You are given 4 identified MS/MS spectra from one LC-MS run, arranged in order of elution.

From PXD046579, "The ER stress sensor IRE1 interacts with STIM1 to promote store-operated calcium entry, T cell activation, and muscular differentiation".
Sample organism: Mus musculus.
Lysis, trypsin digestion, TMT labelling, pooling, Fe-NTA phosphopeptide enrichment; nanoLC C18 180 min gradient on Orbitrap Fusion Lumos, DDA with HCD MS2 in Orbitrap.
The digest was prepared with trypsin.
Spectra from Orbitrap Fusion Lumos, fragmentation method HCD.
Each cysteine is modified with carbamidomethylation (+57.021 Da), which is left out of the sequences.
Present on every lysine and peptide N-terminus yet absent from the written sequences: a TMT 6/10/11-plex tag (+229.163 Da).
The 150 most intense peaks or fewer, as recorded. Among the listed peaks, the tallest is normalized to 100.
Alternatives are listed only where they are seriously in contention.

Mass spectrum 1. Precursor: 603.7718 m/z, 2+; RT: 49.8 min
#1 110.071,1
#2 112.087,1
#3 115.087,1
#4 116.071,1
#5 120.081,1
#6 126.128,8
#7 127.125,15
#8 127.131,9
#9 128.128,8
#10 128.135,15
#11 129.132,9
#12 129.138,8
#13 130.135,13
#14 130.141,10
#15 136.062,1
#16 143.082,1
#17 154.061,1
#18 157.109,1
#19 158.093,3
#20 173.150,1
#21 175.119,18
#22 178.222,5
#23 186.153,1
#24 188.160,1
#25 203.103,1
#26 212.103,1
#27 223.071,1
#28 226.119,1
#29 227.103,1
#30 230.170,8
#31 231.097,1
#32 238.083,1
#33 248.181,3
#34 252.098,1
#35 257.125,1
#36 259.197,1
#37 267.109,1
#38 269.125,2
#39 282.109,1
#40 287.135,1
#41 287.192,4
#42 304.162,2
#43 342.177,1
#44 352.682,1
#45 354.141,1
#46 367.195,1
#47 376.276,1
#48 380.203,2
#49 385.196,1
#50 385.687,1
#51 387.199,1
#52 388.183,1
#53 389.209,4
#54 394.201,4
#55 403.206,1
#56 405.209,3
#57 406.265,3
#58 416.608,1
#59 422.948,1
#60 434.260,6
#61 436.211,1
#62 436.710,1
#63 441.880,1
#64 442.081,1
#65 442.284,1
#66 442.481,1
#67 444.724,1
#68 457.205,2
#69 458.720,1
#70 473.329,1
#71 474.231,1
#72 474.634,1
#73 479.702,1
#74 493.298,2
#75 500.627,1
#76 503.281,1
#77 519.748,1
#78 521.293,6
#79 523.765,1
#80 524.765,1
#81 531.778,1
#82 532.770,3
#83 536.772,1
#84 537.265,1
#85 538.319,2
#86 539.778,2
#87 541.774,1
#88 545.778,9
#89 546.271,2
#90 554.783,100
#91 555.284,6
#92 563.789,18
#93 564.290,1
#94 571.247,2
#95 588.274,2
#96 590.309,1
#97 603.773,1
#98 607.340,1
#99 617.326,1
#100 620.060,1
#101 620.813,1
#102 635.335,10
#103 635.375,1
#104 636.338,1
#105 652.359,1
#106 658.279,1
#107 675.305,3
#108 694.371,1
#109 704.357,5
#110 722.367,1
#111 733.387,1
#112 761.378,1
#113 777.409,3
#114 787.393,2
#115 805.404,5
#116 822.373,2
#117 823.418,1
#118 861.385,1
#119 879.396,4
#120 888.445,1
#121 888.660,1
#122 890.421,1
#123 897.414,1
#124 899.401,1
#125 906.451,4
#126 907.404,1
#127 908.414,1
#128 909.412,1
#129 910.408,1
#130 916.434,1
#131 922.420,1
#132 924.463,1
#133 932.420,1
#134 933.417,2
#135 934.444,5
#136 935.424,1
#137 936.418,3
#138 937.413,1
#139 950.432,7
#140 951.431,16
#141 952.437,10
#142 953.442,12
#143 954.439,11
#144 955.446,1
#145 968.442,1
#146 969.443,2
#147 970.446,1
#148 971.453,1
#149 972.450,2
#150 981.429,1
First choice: GFSNS(+79.97)TER
Match confidence: 95%
Precursor mass error: +0.8 ppm
Bond coverage: 7 of 7
Ions assigned:
m/z 175.119: y1
m/z 304.162: y2
m/z 405.209: y3
m/z 287.192: b1
m/z 434.260: b2
m/z 521.293: b3
m/z 635.335: b4
m/z 157.109: y1-18
m/z 158.093: y1-17
m/z 287.135: y2-17
m/z 387.199: y3-18
m/z 388.183: y3-17
m/z 474.231: y4-98
m/z 588.274: y5-98
m/z 675.305: y6-98
m/z 822.373: y7-98
m/z 503.281: b3-18
m/z 617.326: b4-18
m/z 704.357: b5-98
m/z 805.404: b6-98
m/z 934.444: b7-98
m/z 259.197: a1
m/z 406.265: a2
m/z 493.298: a3
m/z 607.340: a4
m/z 554.783: prec-98^2
m/z 603.773: prec^2
m/z 203.103: internal-TE-28
m/z 231.097: internal-TE
m/z 112.087: Imm-R-17
m/z 120.081: Imm-F
m/z 230.170: whole tag
m/z 126.128: reporter ion
m/z 127.125: reporter ion
m/z 127.131: reporter ion
m/z 128.128: reporter ion
m/z 128.135: reporter ion
m/z 129.132: reporter ion
m/z 129.138: reporter ion
m/z 130.135: reporter ion
m/z 130.141: reporter ion
m/z 555.284: prec-98^2 isotope
m/z 636.338: b4 isotope

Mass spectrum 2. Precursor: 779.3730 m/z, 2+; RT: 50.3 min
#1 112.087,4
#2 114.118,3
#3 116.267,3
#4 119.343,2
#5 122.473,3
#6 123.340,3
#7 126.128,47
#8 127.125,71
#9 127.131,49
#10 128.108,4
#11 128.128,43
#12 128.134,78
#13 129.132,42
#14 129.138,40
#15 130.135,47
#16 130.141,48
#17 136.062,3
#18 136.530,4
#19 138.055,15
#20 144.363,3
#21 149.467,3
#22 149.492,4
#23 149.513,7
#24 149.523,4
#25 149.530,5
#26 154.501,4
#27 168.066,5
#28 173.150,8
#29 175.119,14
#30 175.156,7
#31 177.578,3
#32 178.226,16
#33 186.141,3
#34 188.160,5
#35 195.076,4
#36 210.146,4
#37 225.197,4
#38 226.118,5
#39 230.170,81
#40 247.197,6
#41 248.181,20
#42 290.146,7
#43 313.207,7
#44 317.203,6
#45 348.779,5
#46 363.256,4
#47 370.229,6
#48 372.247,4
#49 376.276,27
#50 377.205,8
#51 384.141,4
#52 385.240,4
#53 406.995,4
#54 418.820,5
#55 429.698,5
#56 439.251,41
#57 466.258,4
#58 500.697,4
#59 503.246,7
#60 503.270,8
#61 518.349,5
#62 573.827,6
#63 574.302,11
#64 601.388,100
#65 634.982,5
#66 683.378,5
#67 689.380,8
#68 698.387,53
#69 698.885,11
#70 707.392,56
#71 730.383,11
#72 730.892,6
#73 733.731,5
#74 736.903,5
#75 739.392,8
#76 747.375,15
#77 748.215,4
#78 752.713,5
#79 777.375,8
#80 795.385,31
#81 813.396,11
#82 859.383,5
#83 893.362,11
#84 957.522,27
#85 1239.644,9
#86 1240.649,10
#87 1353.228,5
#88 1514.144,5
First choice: M(+15.99)GS(+79.97)PGSDPQK
Match confidence: 90%
Precursor mass error: +0.2 ppm
Bond coverage: 4 of 9
Ions assigned:
m/z 376.276: y1
m/z 601.388: y3
m/z 957.522: y7
m/z 377.205: b1
m/z 370.229: b2-64
m/z 503.246: b3-98
m/z 859.383: b7-98
m/z 893.362: b7-64
m/z 730.383: prec-98^2
m/z 747.375: prec-64^2
m/z 230.170: whole tag
m/z 126.128: reporter ion
m/z 127.125: reporter ion
m/z 127.131: reporter ion
m/z 128.128: reporter ion
m/z 128.134: reporter ion
m/z 129.132: reporter ion
m/z 129.138: reporter ion
m/z 130.135: reporter ion
m/z 130.141: reporter ion
m/z 730.892: prec-98^2 isotope

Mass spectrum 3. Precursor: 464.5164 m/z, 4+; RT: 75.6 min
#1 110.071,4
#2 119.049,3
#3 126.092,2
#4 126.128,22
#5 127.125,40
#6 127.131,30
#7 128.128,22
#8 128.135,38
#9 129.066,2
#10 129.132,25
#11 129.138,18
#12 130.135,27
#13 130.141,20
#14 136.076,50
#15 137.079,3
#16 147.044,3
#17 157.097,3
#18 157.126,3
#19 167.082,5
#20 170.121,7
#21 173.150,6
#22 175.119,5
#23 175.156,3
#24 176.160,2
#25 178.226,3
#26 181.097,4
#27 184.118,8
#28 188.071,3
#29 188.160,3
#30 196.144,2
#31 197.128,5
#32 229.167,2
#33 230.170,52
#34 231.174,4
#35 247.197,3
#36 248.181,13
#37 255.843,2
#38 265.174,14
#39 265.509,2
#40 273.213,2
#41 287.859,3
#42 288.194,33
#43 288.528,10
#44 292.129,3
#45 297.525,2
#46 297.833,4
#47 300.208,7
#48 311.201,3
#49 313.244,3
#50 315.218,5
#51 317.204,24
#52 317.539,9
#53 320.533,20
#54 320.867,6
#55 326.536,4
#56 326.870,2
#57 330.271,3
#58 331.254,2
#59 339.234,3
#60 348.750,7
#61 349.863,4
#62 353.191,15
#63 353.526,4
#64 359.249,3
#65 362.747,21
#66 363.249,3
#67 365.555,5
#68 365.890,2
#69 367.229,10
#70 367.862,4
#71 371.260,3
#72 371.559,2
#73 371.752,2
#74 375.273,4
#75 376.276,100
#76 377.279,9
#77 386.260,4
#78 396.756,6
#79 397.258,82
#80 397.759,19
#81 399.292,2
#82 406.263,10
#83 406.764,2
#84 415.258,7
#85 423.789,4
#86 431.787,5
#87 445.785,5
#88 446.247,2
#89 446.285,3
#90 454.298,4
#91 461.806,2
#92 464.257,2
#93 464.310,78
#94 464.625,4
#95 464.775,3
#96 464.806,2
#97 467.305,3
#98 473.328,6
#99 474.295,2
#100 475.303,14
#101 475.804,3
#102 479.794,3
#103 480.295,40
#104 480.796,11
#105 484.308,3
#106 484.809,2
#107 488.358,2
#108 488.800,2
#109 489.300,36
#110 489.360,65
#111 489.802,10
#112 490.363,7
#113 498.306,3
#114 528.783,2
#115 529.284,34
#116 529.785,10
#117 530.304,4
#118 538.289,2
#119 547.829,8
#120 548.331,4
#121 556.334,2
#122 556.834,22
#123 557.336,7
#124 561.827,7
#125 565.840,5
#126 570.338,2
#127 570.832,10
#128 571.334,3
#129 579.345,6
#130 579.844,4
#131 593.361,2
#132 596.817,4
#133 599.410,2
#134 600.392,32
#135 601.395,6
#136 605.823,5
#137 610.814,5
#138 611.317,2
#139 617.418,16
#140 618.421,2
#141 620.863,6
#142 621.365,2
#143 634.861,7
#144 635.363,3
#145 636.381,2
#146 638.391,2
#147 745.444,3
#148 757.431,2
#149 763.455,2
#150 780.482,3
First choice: HKS(+79.97)PSYQIK
Match confidence: 98%
Precursor mass error: -0.4 ppm
Bond coverage: 7 of 8
Ions assigned:
m/z 376.276: y1
m/z 489.360: y2
m/z 617.418: y3
m/z 780.482: y4
m/z 367.229: b1
m/z 184.118: b1^2
m/z 362.747: b2^2
m/z 446.247: b3^2
m/z 297.833: b3^3
m/z 538.289: b5^2
m/z 359.249: y1-17
m/z 599.410: y3-18
m/z 600.392: y3-17
m/z 763.455: y4-17
m/z 397.258: b3-98^2
m/z 445.785: b4-98^2
m/z 489.300: b5-98^2
m/z 529.284: b5-18^2
m/z 570.832: b6-98^2
m/z 610.814: b6-18^2
m/z 634.861: b7-98^2
m/z 339.234: a1
m/z 292.129: internal-YQ
m/z 110.071: Imm-H
m/z 136.076: Imm-Y
m/z 230.170: whole tag
m/z 126.128: reporter ion
m/z 127.125: reporter ion
m/z 127.131: reporter ion
m/z 128.128: reporter ion
m/z 128.135: reporter ion
m/z 129.132: reporter ion
m/z 129.138: reporter ion
m/z 130.135: reporter ion
m/z 130.141: reporter ion
m/z 137.079: Imm-Y isotope
m/z 231.174: whole tag isotope
m/z 363.249: b2^2 isotope
m/z 377.279: y1 isotope
m/z 397.759: b3-98^2 isotope
m/z 446.285: b4-98^2 isotope
m/z 489.802: b5-98^2 isotope
m/z 490.363: y2 isotope
m/z 529.785: b5-18^2 isotope
m/z 571.334: b6-98^2 isotope
m/z 601.395: y3-17 isotope
m/z 611.317: b6-18^2 isotope
m/z 618.421: y3 isotope
m/z 635.363: b7-98^2 isotope

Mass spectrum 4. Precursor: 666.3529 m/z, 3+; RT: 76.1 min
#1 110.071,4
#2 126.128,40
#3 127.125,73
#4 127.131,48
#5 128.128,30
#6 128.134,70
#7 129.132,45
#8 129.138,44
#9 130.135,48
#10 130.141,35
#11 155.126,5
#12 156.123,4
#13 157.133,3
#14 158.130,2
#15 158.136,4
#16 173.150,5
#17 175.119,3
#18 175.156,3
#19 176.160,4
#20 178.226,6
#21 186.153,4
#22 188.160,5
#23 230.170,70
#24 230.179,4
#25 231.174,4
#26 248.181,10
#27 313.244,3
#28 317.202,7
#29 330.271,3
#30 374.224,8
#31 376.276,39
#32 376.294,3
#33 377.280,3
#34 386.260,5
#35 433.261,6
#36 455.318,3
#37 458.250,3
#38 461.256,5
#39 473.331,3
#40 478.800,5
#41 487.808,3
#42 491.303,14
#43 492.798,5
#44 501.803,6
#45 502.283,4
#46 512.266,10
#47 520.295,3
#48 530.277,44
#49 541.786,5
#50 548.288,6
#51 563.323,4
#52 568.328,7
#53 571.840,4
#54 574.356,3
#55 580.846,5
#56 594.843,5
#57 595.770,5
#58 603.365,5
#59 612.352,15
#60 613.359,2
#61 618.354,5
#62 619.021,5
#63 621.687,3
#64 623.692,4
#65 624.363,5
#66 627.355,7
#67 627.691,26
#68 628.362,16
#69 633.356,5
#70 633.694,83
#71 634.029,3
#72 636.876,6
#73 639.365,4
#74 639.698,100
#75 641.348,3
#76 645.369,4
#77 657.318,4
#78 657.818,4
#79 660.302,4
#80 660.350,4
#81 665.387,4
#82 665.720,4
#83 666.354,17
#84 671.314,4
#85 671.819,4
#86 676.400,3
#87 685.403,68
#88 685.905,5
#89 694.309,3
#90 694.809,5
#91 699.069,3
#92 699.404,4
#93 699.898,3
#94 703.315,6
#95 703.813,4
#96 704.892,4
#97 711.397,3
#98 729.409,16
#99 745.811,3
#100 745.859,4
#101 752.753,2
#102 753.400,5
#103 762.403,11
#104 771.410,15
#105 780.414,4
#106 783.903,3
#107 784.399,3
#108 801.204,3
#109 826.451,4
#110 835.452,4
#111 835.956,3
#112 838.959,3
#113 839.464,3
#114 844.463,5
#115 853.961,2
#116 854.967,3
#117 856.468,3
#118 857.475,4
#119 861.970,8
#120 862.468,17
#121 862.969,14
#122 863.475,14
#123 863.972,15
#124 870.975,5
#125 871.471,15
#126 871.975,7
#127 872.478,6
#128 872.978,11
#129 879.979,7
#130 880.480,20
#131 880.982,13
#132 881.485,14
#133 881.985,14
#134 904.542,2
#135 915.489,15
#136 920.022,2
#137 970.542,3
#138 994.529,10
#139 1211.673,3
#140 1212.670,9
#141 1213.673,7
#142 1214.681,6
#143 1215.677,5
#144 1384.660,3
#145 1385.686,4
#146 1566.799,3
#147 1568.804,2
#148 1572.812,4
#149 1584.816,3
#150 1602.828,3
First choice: SGSS(+79.97)PKWTHDK
Match confidence: 99%
Precursor mass error: -1.0 ppm
Bond coverage: 10 of 10
Ions assigned:
m/z 376.276: y1
m/z 491.303: y2
m/z 628.362: y3
m/z 729.409: y4
m/z 915.489: y5
m/z 458.250: y5^2
m/z 636.876: y6^2
m/z 685.403: y7^2
m/z 317.202: b1
m/z 374.224: b2
m/z 461.256: b3
m/z 541.786: b6^2
m/z 711.397: y4-18
m/z 676.400: y7-18^2
m/z 530.277: b4-98
m/z 492.798: b6-98^2
m/z 704.892: b9-98^2
m/z 762.403: b10-98^2
m/z 433.261: a3
m/z 633.694: prec-98^3
m/z 660.350: prec-18^3
m/z 666.354: prec^3
m/z 994.529: internal-PKWTHD
m/z 110.071: Imm-H
m/z 230.170: whole tag
m/z 126.128: reporter ion
m/z 127.125: reporter ion
m/z 127.131: reporter ion
m/z 128.128: reporter ion
m/z 128.134: reporter ion
m/z 129.132: reporter ion
m/z 129.138: reporter ion
m/z 130.135: reporter ion
m/z 130.141: reporter ion
m/z 231.174: whole tag isotope
m/z 377.280: y1 isotope
m/z 634.029: prec-98^3 isotope
m/z 685.905: y7^2 isotope